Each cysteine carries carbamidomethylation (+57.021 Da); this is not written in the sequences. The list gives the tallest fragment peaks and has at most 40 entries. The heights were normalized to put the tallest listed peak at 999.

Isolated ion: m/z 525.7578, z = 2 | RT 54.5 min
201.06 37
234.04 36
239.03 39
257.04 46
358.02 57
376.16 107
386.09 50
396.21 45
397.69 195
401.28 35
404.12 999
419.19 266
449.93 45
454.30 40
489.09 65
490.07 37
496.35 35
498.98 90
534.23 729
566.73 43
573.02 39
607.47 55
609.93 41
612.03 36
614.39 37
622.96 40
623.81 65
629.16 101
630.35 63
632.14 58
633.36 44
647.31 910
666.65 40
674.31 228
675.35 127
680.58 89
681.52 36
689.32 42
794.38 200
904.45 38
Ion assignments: 234.04 y2 | 239.03 b2-H2O | 257.04 b2 | 376.16 a3 | 386.09 b3-H2O | 397.69 y7++ | 401.28 y4-H2O | 404.12 b3 | 419.19 y4 | 454.30 y8++ | 534.23 y5 | 614.39 b5-H2O | 632.14 b5 | 647.31 y6 | 689.32 b6 | 794.38 y7 | 904.45 b8
Likeliest peptide: (+27.99)-DLFIDGQSK - 85% or none of these - 15%
Monoisotopic mass: 1049.5029 Da | Mass error: -1.8 ppm | Backbone bonds with an ion: 8 of 8 | Observed mass: 1049.501 Da | Residues whose order the peaks leave open: none

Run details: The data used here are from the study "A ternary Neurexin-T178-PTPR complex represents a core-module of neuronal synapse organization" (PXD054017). Organisms in this study: Mus musculus and Rattus norvegicus. Recorded for this sample: material: brain membrane fraction; treatment: affinity purification with anti-NRX1A; method: Orbitrap Elite, CID top10. Proteins were cut into peptides with trypsin. The technique used to fragment the peptides was CID. The fragment scans are low resolution (about ±0.5 m/z).